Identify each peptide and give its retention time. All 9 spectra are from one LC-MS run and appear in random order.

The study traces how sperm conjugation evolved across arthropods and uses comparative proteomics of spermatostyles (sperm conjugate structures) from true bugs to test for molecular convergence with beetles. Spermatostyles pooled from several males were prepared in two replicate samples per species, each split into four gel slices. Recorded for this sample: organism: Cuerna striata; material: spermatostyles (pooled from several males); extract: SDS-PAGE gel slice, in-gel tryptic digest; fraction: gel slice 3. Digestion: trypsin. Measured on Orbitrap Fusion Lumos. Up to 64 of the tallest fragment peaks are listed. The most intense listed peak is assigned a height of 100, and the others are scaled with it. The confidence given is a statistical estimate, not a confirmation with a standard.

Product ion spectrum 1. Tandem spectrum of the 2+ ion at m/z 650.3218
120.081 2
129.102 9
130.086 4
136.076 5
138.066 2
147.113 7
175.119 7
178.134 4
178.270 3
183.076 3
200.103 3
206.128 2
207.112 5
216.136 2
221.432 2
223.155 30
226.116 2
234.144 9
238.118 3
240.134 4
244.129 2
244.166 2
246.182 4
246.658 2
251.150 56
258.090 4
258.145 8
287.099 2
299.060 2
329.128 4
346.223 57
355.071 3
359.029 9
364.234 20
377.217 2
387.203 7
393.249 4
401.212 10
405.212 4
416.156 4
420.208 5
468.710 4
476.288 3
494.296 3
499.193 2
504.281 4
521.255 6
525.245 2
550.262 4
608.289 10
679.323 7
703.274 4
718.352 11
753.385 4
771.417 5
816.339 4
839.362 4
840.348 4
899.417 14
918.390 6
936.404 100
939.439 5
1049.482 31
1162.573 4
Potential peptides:
#1 HLIPC(cam)ASTGESK: very high, 99%
Fragment ions:
  129.102 y1-H2O
  130.086 y1-NH3
  147.113 y1
  216.136 y2-H2O
  223.155 a2
  234.144 y2
  251.150 b2
  258.090 int PC(cam)
  329.128 int PC(cam)A
  346.223 b3-H2O
  364.234 b3
  416.156 int PC(cam)AS
  420.208 y4
  468.710 y9++
  521.255 y5
  525.245 y10++
  608.289 y6
  679.323 y7
  839.362 y8
  918.390 y9-H2O
  936.404 y9
  1049.482 y10
  1162.573 y11
Eluted at 44.8 min

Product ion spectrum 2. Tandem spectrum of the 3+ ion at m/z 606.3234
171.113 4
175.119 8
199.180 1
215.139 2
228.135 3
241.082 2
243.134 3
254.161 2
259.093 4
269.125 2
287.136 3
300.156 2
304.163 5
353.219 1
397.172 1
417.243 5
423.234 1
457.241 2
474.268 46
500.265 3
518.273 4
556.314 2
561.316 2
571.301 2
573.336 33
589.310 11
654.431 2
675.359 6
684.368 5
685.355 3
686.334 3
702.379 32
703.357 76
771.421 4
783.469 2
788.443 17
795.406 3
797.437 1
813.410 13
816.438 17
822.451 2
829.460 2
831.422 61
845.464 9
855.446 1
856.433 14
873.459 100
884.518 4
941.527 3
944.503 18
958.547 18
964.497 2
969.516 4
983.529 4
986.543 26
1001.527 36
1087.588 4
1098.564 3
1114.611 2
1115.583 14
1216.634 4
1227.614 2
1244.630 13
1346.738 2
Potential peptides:
#1 RPYTANLGLEEVGIER: very high, 99%
Fragment ions:
  171.113 int LG
  175.119 y1
  215.139 int LE-CO
  228.135 int NL
  241.082 int EE-H2O
  243.134 int LE
  254.161 b2
  259.093 int EE
  287.136 y2-NH3
  300.156 int GLE
  304.163 y2
  417.243 y3
  457.241 y4-NH3
  474.268 y4
  500.265 b4-H2O
  518.273 b4
  556.314 y5-NH3
  561.316 a5
  571.301 b5-H2O
  573.336 y5
  589.310 b5
  675.359 a6
  684.368 y6-H2O
  702.379 y6
  703.357 b6
  788.443 a7
  813.410 y7-H2O
  816.438 b7
  831.422 y7
  845.464 a8
  855.446 b8-H2O
  856.433 b8-NH3
  873.459 b8
  944.503 y8
  958.547 a9
  969.516 b9-NH3
  986.543 b9
  1001.527 y9
  1087.588 a10
  1098.564 b10-NH3
  1114.611 y10
  1115.583 b10
  1216.634 a11
  1244.630 b11
Eluted at 77.8 min

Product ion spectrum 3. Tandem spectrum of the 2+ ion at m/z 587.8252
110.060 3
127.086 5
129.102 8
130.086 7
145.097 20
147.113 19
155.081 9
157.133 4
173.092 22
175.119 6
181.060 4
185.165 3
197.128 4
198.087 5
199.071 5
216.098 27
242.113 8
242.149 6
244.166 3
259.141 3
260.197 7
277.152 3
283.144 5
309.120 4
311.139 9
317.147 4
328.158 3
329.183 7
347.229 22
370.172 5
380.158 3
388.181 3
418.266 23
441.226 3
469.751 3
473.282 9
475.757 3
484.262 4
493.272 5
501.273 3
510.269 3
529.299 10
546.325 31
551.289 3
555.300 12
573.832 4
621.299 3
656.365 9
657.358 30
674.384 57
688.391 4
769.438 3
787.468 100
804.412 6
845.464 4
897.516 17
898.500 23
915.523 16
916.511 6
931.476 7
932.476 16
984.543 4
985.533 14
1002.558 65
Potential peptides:
#1 ATSQLQQASLK: very high, 99%
Fragment ions:
  129.102 y1-H2O
  130.086 y1-NH3
  145.097 a2
  147.113 y1
  155.081 b2-H2O
  173.092 b2
  198.087 int SQ-H2O
  216.098 int SQ
  242.113 b3-H2O
  242.149 int QL
  260.197 y2
  317.147 int TSQ
  329.183 y6-NH3++
  347.229 y3
  370.172 b4-H2O
  388.181 b4
  418.266 y4
  493.272 y9-NH3++
  529.299 y5-NH3
  546.325 y5
  657.358 y6-NH3
  674.384 y6
  787.468 y7
  897.516 y8-H2O
  898.500 y8-NH3
  915.523 y8
  984.543 y9-H2O
  985.533 y9-NH3
  1002.558 y9
Eluted at 40.6 min

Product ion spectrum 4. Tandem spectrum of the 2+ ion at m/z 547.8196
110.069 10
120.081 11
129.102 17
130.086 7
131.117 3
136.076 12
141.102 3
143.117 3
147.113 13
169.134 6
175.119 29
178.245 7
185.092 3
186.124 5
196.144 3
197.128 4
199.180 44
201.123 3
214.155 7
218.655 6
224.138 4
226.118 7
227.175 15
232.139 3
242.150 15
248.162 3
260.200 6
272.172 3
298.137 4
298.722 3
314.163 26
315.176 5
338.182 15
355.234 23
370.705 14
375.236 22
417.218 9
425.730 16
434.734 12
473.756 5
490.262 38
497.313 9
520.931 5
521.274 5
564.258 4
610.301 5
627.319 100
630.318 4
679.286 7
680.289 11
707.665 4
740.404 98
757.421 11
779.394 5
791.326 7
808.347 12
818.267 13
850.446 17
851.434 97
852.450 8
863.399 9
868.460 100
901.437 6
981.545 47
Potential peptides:
#1 LLQLHDTVR: very high, 99%
Fragment ions:
  110.069 immonium H
  175.119 y1
  199.180 a2
  201.123 int TV
  214.155 int LQ-CO
  227.175 b2
  242.150 int LQ
  314.163 y5++
  355.234 b3
  370.705 y6++
  375.236 y3
  425.730 y7-H2O++
  434.734 y7++
  490.262 y4
  627.319 y5
  740.404 y6
  850.446 y7-H2O
  851.434 y7-NH3
  868.460 y7
  981.545 y8
Eluted at 54.2 min

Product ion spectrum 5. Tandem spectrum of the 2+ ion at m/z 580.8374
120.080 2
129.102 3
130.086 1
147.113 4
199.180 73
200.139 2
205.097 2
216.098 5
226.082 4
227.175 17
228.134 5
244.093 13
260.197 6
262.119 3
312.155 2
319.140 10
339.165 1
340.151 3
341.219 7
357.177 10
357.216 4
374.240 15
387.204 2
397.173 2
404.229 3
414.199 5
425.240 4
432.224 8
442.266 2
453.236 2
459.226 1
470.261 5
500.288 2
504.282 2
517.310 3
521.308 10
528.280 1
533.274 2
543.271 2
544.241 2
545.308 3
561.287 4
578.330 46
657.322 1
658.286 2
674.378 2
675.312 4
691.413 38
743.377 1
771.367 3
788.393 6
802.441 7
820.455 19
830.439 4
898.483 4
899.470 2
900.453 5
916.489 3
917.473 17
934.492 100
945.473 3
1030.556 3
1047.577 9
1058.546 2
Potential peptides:
#1 LINELGFNLK: very high, 99%
Fragment ions:
  120.080 immonium F
  129.102 y1-H2O
  130.086 y1-NH3
  147.113 y1
  199.180 a2
  200.139 int IN-CO
  205.097 int GF
  216.098 int NE-CO
  226.082 int NE-H2O
  227.175 b2
  228.134 int IN
  244.093 int NE
  260.197 y2
  262.119 int FN
  319.140 int GFN
  339.165 int INE-H2O
  341.219 b3
  357.177 int INE
  357.216 y3-NH3
  374.240 y3
  414.199 int NELG
  432.224 int LGFN
  442.266 a4
  453.236 b4-NH3
  470.261 b4
  504.282 y4-NH3
  521.308 y4
  578.330 y5
  691.413 y6
  802.441 y7-H2O
  820.455 y7
  916.489 y8-H2O
  917.473 y8-NH3
  934.492 y8
  1030.556 y9-NH3
  1047.577 y9
Eluted at 84.0 min

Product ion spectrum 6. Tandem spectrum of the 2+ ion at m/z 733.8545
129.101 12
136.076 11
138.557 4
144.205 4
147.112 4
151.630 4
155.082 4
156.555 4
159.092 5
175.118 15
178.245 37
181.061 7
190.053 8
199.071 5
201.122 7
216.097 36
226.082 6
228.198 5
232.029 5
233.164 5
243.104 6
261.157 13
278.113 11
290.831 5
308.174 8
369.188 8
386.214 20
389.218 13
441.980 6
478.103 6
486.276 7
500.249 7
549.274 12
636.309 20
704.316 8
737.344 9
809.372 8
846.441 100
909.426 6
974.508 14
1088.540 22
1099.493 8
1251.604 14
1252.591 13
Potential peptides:
#1 SQYNQPISYPNR: very high, 99%
Fragment ions:
  136.076 immonium Y
  175.118 y1
  199.071 b2-NH3
  201.122 int IS
  216.097 b2
  278.113 int YN
  369.188 y3-NH3
  386.214 y3
  549.274 y4
  636.309 y5
  846.441 y7
  974.508 y8
  1088.540 y9
  1251.604 y10
Eluted at 52.5 min

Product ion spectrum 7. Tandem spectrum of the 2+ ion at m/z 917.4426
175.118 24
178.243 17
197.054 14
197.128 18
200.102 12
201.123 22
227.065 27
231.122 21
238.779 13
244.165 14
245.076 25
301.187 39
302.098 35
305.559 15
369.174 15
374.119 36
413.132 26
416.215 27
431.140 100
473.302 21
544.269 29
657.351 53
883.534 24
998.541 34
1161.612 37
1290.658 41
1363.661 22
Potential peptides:
#1 (ac)-SDEGIEYDLIIQDGPK: very high, 99%
Fragment ions:
  227.065 b2-H2O
  244.165 y2
  245.076 b2
  301.187 y3
  302.098 int DEG
  374.119 b3
  413.132 b4-H2O
  416.215 y4
  431.140 b4
  544.269 y5
  657.351 y6
  998.541 y9
  1161.612 y10
  1290.658 y11
Eluted at 104.6 min

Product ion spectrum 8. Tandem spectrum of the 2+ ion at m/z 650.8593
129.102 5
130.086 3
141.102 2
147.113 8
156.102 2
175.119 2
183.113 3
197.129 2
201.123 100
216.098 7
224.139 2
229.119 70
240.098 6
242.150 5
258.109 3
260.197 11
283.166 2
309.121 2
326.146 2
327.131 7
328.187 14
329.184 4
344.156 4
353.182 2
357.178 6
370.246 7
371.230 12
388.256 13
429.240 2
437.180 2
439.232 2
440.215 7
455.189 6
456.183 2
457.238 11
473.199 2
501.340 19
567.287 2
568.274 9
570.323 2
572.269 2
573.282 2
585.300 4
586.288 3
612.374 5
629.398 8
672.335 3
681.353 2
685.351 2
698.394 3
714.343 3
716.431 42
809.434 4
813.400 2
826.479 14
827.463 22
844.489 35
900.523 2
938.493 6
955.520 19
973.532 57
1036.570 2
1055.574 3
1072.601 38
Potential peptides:
#1 DIVEQSQLQLK: very high, 99%
Fragment ions:
  129.102 y1-H2O
  130.086 y1-NH3
  147.113 y1
  201.123 a2
  216.098 int QS
  229.119 b2
  240.098 int EQ-H2O
  242.150 int QL
  258.109 int EQ
  260.197 y2
  326.146 int QSQ-H2O
  328.187 b3
  329.184 int SQL
  344.156 int QSQ
  357.178 int VEQ
  370.246 y3-H2O
  371.230 y3-NH3
  388.256 y3
  457.238 int QSQL
  473.199 int EQSQ
  501.340 y4
  612.374 y5-NH3
  629.398 y5
  716.431 y6
  826.479 y7-H2O
  827.463 y7-NH3
  844.489 y7
  955.520 y8-H2O
  973.532 y8
  1055.574 y9-NH3
  1072.601 y9
Eluted at 68.6 min

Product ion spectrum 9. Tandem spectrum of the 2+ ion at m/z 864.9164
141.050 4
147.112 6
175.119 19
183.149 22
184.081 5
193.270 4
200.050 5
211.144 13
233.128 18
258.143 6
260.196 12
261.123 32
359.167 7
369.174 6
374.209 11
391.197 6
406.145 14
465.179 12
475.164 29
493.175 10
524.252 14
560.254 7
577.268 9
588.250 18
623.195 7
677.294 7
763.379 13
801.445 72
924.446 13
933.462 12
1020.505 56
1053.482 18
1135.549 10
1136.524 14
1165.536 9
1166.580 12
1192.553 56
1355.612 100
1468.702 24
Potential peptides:
#1 YPLYGDSGLSVWSER: very high, 99%
Fragment ions:
  175.119 y1
  183.149 int PL-CO
  211.144 int PL
  233.128 a2
  258.143 int SGL
  261.123 b2
  374.209 b3
  391.197 y3
  560.254 y4-NH3
  577.268 y4
  763.379 y6
  933.462 y8
  1020.505 y9
  1053.482 b10
  1135.549 y10
  1192.553 y11
  1355.612 y12
  1468.702 y13
Eluted at 90.7 min